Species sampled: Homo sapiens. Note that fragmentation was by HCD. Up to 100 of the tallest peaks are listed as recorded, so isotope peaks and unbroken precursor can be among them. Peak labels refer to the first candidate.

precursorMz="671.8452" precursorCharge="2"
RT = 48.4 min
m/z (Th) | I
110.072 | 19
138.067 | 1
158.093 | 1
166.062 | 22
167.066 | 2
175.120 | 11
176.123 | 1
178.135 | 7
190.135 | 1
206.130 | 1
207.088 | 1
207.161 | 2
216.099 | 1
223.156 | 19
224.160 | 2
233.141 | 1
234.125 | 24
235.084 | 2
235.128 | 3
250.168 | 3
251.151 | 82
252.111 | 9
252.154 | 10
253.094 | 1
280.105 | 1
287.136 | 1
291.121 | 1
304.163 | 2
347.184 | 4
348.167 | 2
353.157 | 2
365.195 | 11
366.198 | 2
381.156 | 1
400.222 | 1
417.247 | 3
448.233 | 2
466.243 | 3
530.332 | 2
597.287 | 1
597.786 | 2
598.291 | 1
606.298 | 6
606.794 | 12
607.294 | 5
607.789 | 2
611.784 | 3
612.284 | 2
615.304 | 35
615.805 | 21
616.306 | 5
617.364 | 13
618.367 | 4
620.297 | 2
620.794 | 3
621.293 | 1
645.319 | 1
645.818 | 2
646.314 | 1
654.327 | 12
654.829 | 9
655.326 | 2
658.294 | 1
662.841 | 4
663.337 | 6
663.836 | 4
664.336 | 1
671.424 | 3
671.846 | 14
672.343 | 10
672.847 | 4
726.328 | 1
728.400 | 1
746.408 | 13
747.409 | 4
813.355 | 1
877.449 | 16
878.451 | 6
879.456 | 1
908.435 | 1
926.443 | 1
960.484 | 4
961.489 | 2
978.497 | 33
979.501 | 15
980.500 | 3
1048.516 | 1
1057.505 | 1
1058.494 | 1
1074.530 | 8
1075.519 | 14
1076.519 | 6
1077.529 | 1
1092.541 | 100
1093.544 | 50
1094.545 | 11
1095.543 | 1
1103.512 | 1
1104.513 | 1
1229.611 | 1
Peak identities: 110.072 (immonium H), 158.093 (y1-NH3), 175.120 (y1), 176.123 (y1 M+1), 216.099 (internal-NT), 223.156 (a2), 224.160 (a2 M+1), 233.141 (b2-H2O), 251.151 (b2), 252.111 (internal-HN), 252.154 (b2 M+1), 287.136 (y2-NH3), 304.163 (y2), 347.184 (b3-H2O), 348.167 (b3-NH3), 353.157 (internal-HNT), 365.195 (b3), 366.198 (b3 M+1), 400.222 (y3-NH3), 417.247 (y3), 448.233 (b4-H2O), 466.243 (b4), 530.332 (y4), 597.287 (b5), 606.298 (y10-H2O 2+), 606.794 (y10-NH3 2+), 607.294 (y10-NH3 2+ M+1), 615.304 (y10 2+), 615.805 (y10 2+ M+1), 616.306 (y10 2+ M+2), 617.364 (y5), 618.367 (y5 M+1), 662.841 (parent-H2O 2+), 663.337 (parent-NH3 2+), 663.836 (parent-NH3 2+ M+1), 664.336 (parent-NH3 2+ M+2), 671.846 (parent 2+), 672.343 (parent 2+ M+1), 672.847 (parent 2+ M+2), 726.328 (b6), 728.400 (y6-H2O), 746.408 (y6), 747.409 (y6 M+1), 813.355 (b7), 877.449 (y7), 878.451 (y7 M+1), 879.456 (y7 M+2), 908.435 (b8-H2O), 926.443 (b8), 960.484 (y8-H2O), 961.489 (y8-H2O M+1), 978.497 (y8), 979.501 (y8 M+1), 980.500 (y8 M+2), 1074.530 (y9-H2O), 1075.519 (y9-NH3), 1076.519 (y9-NH3 M+1), 1077.529 (y9-NH3 M+2), 1092.541 (y9), 1093.544 (y9 M+1), 1094.545 (y9 M+2), 1095.543 (y9 M+3), 1229.611 (y10)
Candidate peptides:
- LHNTMESLLER - 99%
Modifications: none
Calculated monoisotopic mass: 1341.6711 Da
Mass error: +3.5 ppm
Source protein: Synaptobrevin homolog YKT6 (YKT6, O15498)
Position in protein: 153-163
Order not shown by the fragments: none